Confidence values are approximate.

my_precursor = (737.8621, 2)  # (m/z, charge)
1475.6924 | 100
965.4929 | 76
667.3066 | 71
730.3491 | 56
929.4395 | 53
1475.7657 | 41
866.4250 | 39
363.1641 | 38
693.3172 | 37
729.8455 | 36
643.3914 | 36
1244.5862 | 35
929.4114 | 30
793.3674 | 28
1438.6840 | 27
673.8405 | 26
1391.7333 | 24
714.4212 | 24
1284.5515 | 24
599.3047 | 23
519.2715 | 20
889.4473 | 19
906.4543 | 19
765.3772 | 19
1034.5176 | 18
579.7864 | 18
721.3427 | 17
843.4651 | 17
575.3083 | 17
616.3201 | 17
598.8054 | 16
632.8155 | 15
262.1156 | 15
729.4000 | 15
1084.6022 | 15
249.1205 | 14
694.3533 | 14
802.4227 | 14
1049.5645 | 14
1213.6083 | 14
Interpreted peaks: y(5) at 519.2715; y(7) +VM(ox) at 765.3772; y(8) +T at 866.4250; y(9) +V at 965.4929; y(11) +TF at 1213.6083; b(2) +FN at 262.1156; b(3) +T at 363.1641; y(8)-64 at 802.4227; b(6)-17 at 693.3172
Ranked matches:
- FNTFVTVM(ox)TDVGK (prob. 99%)
PTMs: oxidation on M8; Chemical formula: C66H103N15O21S; Precursor mass error: -5.2 ppm; Bond coverage: 6 of 12; Observed mass: 1473.710 Da; Residues whose order the peaks leave open: F1-N2, V7-M8, T9-K13

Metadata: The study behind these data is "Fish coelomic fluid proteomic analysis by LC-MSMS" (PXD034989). The proteins were cleaved with trypsin. Instrument used: timsTOF Pro.